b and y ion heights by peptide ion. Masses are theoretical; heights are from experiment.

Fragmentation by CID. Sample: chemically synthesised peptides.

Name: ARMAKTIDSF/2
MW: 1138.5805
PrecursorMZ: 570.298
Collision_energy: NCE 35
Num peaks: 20
166.086 6 y1+
228.146 3 b2+
253.118 10 y2+
330.187 6 b6++
359.186 5 b3+
368.145 9 y3+
391.208 3 y7++
430.223 17 b4+
444.242 29 b8++
481.229 11 y4+
487.758 100 b9++
558.318 29 b5+
582.277 2 y5+
659.366 12 b6+
710.372 7 y6+
772.450 15 b7+
781.409 3 y7+
887.477 8 b8+
912.450 3 y8+
974.509 13 b9+

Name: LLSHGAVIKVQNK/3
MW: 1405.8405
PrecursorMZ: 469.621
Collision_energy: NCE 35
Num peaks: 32
147.113 1 y1+
195.111 1 y3++
226.137 2 b4++
227.175 8 b2+
261.156 1 y2+
290.166 1 b6++
308.692 3 y5++
314.207 1 b3+
365.235 3 y6++
389.214 2 y3+
396.242 1 b8++
450.287 3 y8++
451.266 4 b4+
460.290 7 b9++
478.798 4 y9++
488.283 4 y4+
508.288 1 b5+
509.824 2 b10++
547.327 9 y10++
573.853 3 b11++
579.325 1 b6+
590.844 100 y11++
616.378 4 y5+
630.875 3 b12++
647.385 7 y12++
678.393 3 b7+
729.462 2 y6+
791.477 3 b8+
828.530 1 y7+
899.567 1 y8+
919.572 1 b9+
956.589 1 y9+

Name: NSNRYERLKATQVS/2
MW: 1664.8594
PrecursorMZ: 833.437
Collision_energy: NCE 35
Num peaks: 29
316.125 2 b3+
333.177 2 y3+
434.225 4 y4+
460.720 6 b7++
472.226 16 b4+
505.262 3 y5+
516.296 13 y9++
517.262 4 b8++
581.310 45 b9++
616.828 13 b10++
633.357 18 y6+
635.290 12 b5+
667.352 14 b11++
675.878 41 y11++
731.381 48 b12++
732.900 21 y12++
746.441 22 y7+
764.332 79 b6+
776.416 15 y13++
780.916 100 b13++
902.542 83 y8+
920.433 13 b7+
1031.584 11 y9+
1033.517 20 b8+
1161.612 1 b9+
1194.648 29 y10+
1232.649 1 b10+
1333.697 3 b11+
1350.749 1 y11+

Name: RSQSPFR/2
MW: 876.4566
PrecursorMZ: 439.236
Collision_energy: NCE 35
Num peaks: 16
175.119 58 y1+
230.119 2 b4++
244.140 9 b2+
278.646 3 b5++
317.669 3 y5++
322.187 6 y2+
352.180 6 b6++
361.185 14 y6++
372.199 21 b3+
419.240 34 y3+
459.231 44 b4+
506.272 16 y4+
556.284 4 b5+
634.331 18 y5+
703.352 100 b6+
721.363 57 y6+

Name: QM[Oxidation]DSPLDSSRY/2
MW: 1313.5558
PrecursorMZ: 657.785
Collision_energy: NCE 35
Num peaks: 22
276.101 3 b2+
338.182 8 y2+
391.128 1 b3+
419.209 11 y7++
425.214 19 y3+
478.160 5 b4+
512.246 72 y4+
520.238 2 y9++
567.248 27 b10++
575.213 1 b5+
593.756 3 y10++
627.273 64 y5+
688.297 4 b6+
740.357 5 y6+
803.324 7 b7+
837.410 100 y7+
890.356 1 b8+
924.442 8 y8+
977.388 1 b9+
1039.469 14 y9+
1133.489 3 b10+
1186.505 1 y10+

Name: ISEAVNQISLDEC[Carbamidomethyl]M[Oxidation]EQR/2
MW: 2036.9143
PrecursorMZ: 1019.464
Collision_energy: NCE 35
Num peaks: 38
303.178 1 y2+
330.166 1 b3+
401.203 2 b4+
432.220 2 y3+
500.271 4 b5+
548.724 1 y8++
579.255 3 y4+
592.240 1 y9++
614.314 2 b6+
648.782 1 y10++
712.811 1 y11++
739.286 14 y5+
742.373 7 b7+
769.832 1 y12++
819.367 2 y13++
854.885 2 y14++
855.457 18 b8+
868.329 16 y6+
919.406 5 y15++
942.489 4 b9+
962.922 1 y16++
983.356 44 y7+
1055.573 5 b10+
1096.440 19 y8+
1170.600 6 b11+
1183.472 100 y9+
1296.556 28 y10+
1299.643 3 b12+
1424.615 9 y11+
1459.673 1 b13+
1538.657 22 y12+
1606.709 1 b14+
1637.726 3 y13+
1708.763 1 y14+
1735.751 1 b15+
1837.806 1 y15+
1863.810 3 b16+
1924.838 1 y16+

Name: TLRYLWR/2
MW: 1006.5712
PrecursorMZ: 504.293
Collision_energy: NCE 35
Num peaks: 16
175.119 51 y1+
215.139 12 b2+
319.176 2 y4++
324.197 4 b5++
361.198 30 y2+
371.240 30 b3+
397.227 25 y5++
417.237 15 b6++
453.769 13 y6++
474.282 51 y3+
534.303 9 b4+
637.346 100 y4+
647.388 63 b5+
793.447 4 y5+
833.467 93 b6+
906.531 1 y6+

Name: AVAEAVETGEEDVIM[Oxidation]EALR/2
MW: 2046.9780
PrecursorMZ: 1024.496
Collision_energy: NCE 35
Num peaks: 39
288.203 3 y2+
359.240 7 y3+
371.193 5 b4+
442.230 10 b5+
488.283 13 y4+
541.298 19 b6+
546.274 2 y9++
610.795 1 y10++
635.318 39 y5+
639.306 1 y11++
670.341 18 b7+
689.830 2 y12++
748.402 50 y6+
754.351 10 y13++
771.388 38 b8+
828.410 9 b9+
839.404 5 y15++
847.471 17 y7+
903.925 8 y16++
939.443 15 y17++
957.452 22 b10+
962.498 39 y8+
1086.495 18 b11+
1091.540 38 y9+
1201.522 12 b12+
1220.583 28 y10+
1277.604 100 y11+
1300.590 27 b13+
1378.652 61 y12+
1413.674 20 b14+
1507.694 45 y13+
1560.710 8 b15+
1606.763 13 y14+
1677.800 4 y15+
1689.752 6 b16+
1760.789 5 b17+
1806.843 1 y16+
1873.874 6 b18+
1877.880 1 y17+